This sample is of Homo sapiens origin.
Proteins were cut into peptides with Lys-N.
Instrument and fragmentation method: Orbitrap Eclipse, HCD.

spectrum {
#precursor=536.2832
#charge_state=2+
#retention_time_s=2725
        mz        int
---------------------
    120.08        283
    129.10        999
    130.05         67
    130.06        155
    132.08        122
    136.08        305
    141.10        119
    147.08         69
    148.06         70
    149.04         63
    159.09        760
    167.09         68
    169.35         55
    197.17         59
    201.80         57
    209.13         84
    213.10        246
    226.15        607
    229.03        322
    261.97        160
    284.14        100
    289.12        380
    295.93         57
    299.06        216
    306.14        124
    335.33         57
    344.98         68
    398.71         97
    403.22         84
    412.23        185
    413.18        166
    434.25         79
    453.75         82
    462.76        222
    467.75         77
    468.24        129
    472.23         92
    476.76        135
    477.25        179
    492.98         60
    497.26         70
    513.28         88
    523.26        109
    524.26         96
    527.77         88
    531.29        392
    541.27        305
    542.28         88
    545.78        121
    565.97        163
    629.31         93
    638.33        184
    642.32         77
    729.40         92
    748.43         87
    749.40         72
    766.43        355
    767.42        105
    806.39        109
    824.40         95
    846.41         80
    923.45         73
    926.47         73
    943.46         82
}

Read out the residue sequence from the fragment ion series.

Precursor neutral mass is 1070.552 Da (m/z 536.2832, charge state 2+).

y series, C-terminal residue first, counted from water plus a proton (19.018):
y2 306.14: +287.12 = a gap, perhaps M + R, or T + W
y3 434.25: +128.11 = K
y4 531.29: +97.04 = P
y6 846.41: +315.12 = a gap, perhaps E + W
y7 943.46: +97.05 = P
From the last y ion to the whole peptide (MH+): 128.10 = K

b series, reading in from the N-terminus, initial value a proton (1.007):
b2 226.15: +225.14 = a gap, perhaps K + P
b3 412.23: +186.08 = W
b4 541.27: +129.04 = E
b5 638.33: +97.06 = P
b6 766.43: +128.10 = K
What is left from the last b ion to MH+ less water: 287.12 = a gap, perhaps T + W

What the steps support is KPWEPK<gap 287.12>; they leave the rest open.

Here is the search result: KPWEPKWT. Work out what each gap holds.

Gap 287.12 -> WT (287.127)
Its calculated mass is 1070.555 Da, and the precursor gives 1070.552.

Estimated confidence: confident, 99%
Matched peaks: 159.09 is immonium W | 226.15 is b2 | 531.29 is y4 | 766.43 is b6 | 541.27 is b4 | 412.23 is b3 | 638.33 is b5 | 413.18 is internal PWE | 476.76 is b7++ | 468.24 is b7-NH3++ | 306.14 is y2 | 523.26 is b4-H2O | 284.14 is internal PW | 524.26 is b4-NH3 | 824.40 is internal PWEPKW | 472.23 is y7++ | 513.28 is y4-H2O | 527.77 is prec-NH3++ | 209.13 is b2-NH3 | 943.46 is y7 | 846.41 is y6 | 434.25 is y3 | 642.32 is y5-H2O | 467.75 is b7-H2O++ | 749.40 is b6-NH3